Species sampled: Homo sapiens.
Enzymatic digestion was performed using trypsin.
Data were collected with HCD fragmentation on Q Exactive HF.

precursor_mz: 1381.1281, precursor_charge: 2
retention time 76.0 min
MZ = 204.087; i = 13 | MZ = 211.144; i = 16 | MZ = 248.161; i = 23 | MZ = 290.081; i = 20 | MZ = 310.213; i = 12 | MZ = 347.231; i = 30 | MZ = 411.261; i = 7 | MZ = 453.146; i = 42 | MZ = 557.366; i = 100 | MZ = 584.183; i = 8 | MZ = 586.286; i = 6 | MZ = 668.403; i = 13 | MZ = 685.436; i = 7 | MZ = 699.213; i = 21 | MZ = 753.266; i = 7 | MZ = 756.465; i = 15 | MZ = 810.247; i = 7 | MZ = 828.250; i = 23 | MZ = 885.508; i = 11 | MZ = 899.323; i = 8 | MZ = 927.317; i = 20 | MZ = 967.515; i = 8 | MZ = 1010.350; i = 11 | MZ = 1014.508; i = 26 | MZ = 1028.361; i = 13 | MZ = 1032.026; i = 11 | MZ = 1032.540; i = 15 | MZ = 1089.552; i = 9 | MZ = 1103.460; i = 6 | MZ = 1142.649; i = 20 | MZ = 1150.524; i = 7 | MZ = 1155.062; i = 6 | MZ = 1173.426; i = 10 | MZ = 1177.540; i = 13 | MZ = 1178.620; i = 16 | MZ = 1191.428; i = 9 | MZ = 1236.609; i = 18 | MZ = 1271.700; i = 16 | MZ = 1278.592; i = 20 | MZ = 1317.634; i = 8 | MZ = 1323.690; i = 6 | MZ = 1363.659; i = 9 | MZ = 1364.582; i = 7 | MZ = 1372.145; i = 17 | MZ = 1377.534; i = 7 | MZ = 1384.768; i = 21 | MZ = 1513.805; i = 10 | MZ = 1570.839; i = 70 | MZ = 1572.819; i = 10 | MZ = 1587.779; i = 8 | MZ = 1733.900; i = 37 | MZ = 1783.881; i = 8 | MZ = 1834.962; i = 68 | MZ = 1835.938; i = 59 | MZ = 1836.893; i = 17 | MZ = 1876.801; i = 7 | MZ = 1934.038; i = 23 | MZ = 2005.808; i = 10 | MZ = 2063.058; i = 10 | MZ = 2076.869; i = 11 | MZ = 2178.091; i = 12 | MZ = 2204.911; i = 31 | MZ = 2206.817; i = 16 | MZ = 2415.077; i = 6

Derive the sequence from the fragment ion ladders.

Taking the precursor at m/z 1381.1281 with its charge of 2+, we get a neutral mass of 2760.242 Da.

The y-ion series, read from the C-terminus, with a start of 19.018 (water plus a proton):
y2 248.161: +229.143 = a gap consistent with K + T
y3 347.231: +99.070 = V
y5 557.366: +210.135 = a gap consistent with L/I + P
y6 685.436: +128.070 = Q
y7 756.465: +71.029 = A
y8 885.508: +129.043 = E
y10 1142.649: +257.141 = a gap consistent with E + K, or R + T
y11 1271.700: +129.051 = E
y12 1384.768: +113.068 = L/I
y13 1513.805: +129.037 = E
y14 1570.839: +57.034 = G
y15 1733.900: +163.061 = Y
y16 1834.962: +101.062 = T
y17 1934.038: +99.076 = V
y19 2178.091: +244.053 = a gap consistent with D + E
MH+ minus the last y ion: 583.16 = an unassigned stretch

b series, N-terminal residue first, counted from a proton (1.007):
b2 290.081: +289.074 = a gap consistent with C(+71.04) + D
b3 453.146: +163.065 = Y
b4 584.183: +131.037 = M
b5 699.213: +115.030 = D
b6 828.250: +129.037 = E
b7 927.317: +99.067 = V
b8 1028.361: +101.044 = T
b9 1191.428: +163.067 = Y
b ion 2005.808: +814.380 = an unassigned stretch
b ion 2204.911: +199.103 = a gap consistent with A + Q

These singly charged ions give only part of the sequence: [289.074 Da]YMDEVTYGELE[257.141 Da]EAQ[210.135 Da]V[229.143 Da]. Read L as L or I.

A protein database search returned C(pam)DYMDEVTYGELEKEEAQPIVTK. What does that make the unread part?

C(pam)D accounts for the 289.074 gap (calc. 289.073).
KE accounts for the 257.141 gap (calc. 257.138).
PI accounts for the 210.135 gap (calc. 210.137).
TK accounts for the 229.143 gap (calc. 229.143).
The peptide's calculated mass is 2760.251 Da.

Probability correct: 99%
What each peak is: 211.14 -> internal PI, 248.16 -> y2, 290.08 -> b2, 310.21 -> internal PIV, 347.23 -> y3, 411.26 -> internal PIVT, 453.15 -> b3, 557.37 -> y5, 584.18 -> b4, 668.40 -> y6-NH3, 685.44 -> y6, 699.21 -> b5, 756.47 -> y7, 810.25 -> b6-H2O, 828.25 -> b6, 885.51 -> y8, 927.32 -> b7, 967.52 -> y17²⁺, 1010.35 -> b8-H2O, 1028.36 -> b8, 1032.03 -> y18²⁺, 1089.55 -> y19²⁺, 1142.65 -> y10, 1155.06 -> y20²⁺, 1173.43 -> b9-H2O, 1191.43 -> b9, 1236.61 -> y21²⁺, 1271.70 -> y11, 1372.15 -> parent-H2O²⁺, 1384.77 -> y12, 1513.81 -> y13, 1570.84 -> y14, 1733.90 -> y15, 1834.96 -> y16, 1934.04 -> y17, 2005.81 -> b16, 2063.06 -> y18, 2076.87 -> b17, 2178.09 -> y19, 2204.91 -> b18, 2415.08 -> b20